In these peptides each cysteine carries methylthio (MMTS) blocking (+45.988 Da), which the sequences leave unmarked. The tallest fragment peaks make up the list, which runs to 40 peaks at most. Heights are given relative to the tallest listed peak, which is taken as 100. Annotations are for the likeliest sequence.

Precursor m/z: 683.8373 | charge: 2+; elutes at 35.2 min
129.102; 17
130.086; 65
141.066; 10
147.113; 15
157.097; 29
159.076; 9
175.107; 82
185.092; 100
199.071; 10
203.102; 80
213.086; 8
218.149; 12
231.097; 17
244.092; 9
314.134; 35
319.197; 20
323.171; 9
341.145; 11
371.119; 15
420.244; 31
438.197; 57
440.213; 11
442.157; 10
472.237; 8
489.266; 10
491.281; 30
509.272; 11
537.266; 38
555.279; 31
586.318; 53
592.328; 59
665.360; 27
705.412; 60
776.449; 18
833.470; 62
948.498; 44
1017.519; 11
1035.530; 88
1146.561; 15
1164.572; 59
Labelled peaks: {"147.113": "y1 +K", "218.149": "y2 +A", "319.197": "y3 +T", "420.244": "y4 +T", "491.281": "y5 +A", "592.328": "y6 +T", "705.412": "y7 +L", "776.449": "y8 +A", "833.470": "y9 +G", "948.498": "y10 +D", "1035.530": "y11 +S", "1164.572": "y12 +E", "203.102": "b2 +TT", "129.102": "y1-18", "130.086": "y1-17", "1017.519": "y11-18", "1146.561": "y12-18", "185.092": "b2-18", "314.134": "b3-18", "175.107": "a2", "213.086": "internal TE-18", "231.097": "internal TE", "244.092": "internal DGA"}
Leading candidate: TTESDGALTATTAK
P(correct): 0.99
Monoisotopic mass: 1365.6624 Da | Precursor mass error: -1.7 ppm | Matched intensity: 73% | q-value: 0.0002 | Source protein: Uncharacterized protein (MARPO_0112s0050, A0A2R6WC40) | Observed mass: 1365.660 Da | Specificity: one end was not made by the enzyme | Order taken from the database: none

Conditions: The sample material stems from Marchantia polymorpha. Protease: trypsin. How were the spectra acquired? On Orbitrap Exploris 480, using HCD.